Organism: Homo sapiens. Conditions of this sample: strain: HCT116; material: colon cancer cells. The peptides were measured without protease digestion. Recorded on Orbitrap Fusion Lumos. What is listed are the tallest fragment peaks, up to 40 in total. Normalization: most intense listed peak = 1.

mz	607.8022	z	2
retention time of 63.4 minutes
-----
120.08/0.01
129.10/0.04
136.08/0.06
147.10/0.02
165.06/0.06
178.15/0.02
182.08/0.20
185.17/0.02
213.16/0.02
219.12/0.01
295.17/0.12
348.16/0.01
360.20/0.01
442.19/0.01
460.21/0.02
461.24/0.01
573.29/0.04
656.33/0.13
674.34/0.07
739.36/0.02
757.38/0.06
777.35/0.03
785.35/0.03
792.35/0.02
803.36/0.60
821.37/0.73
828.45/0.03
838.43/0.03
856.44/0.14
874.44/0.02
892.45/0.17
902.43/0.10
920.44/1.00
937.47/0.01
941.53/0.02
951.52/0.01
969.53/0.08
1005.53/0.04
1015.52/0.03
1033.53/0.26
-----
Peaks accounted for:
Imm-Y	136.08
y1	182.08
internal VL-CO	185.17
internal VL	213.16
y2	295.17
internal TM(+15.99)V	348.16
internal M(+15.99)VL	360.20
b4-H2O	442.19
b4	460.21
internal LTM(+15.99)V	461.24
b5	573.29
b6-H2O	656.33
b6	674.34
b7-CH4SO	757.38
b7-H2O	803.36
b7	821.37
b8-CH4SO	856.44
a8	892.45
b8-H2O	902.43
b8	920.44
b9-CH4SO	969.53
a9	1005.53
b9-H2O	1015.52
b9	1033.53
Proposed peptides: {"KTDDLTM(+15.99)VLY": 0.99}
Monoisotopic mass: 1213.5900 Da; Precursor error: -0.2 ppm; Backbone bonds with an ion: 6 of 9; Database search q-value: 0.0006; Protein: Intermembrane lipid transfer protein VPS13A (VPS13A, Q96RL7); Residues: 1399-1408; Taxon: Homo sapiens